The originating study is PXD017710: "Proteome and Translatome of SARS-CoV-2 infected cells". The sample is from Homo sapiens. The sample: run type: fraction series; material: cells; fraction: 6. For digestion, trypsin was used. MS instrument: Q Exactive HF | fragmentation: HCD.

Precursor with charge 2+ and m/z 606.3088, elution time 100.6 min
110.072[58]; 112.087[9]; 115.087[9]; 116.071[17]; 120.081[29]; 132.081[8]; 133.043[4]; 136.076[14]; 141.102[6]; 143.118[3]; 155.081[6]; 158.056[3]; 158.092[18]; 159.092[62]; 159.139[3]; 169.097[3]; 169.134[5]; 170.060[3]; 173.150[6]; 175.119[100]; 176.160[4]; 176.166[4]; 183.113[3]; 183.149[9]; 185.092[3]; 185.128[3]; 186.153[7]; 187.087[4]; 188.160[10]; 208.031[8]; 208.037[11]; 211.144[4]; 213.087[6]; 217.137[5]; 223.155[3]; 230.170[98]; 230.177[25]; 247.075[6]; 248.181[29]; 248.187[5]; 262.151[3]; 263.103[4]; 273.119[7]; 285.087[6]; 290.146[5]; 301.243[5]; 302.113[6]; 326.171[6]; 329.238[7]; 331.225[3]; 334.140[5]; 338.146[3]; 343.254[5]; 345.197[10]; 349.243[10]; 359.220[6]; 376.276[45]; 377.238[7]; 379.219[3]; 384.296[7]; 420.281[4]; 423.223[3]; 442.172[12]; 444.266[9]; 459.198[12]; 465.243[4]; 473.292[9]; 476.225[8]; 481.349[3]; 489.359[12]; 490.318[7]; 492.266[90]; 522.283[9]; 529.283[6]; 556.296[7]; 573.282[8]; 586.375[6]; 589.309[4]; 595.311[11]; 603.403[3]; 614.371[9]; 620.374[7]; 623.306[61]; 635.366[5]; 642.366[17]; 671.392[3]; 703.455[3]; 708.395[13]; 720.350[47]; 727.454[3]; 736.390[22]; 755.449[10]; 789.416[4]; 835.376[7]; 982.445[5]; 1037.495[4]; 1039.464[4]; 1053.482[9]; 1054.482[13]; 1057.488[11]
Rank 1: (+229.16)-FDMIWDR
Estimated probability: 0.99
PTMs: a TMT 6/10/11-plex tag on the N-terminus; Monoisotopic mass: 1210.6008 Da; Error: +1.9 ppm; Intensity explained: 51%; Taxon: Homo sapiens; Residues whose order the peaks leave open: none
Peak assignments: 112.087 immonium R-NH3, 120.081 immonium F, 158.092 y1-NH3, 159.092 immonium W, 175.119 y1, 230.170 tag ion, 247.075 internal DM, 273.119 y2-NH3, 290.146 y2, 302.113 internal WD, 349.243 a1, 377.238 b1, 459.198 y3-NH3, 476.225 y3, 492.266 b2, 589.309 y4, 595.311 a3, 623.306 b3, 708.395 a4, 720.350 y5, 736.390 b4, 835.376 y6, 1037.495 b6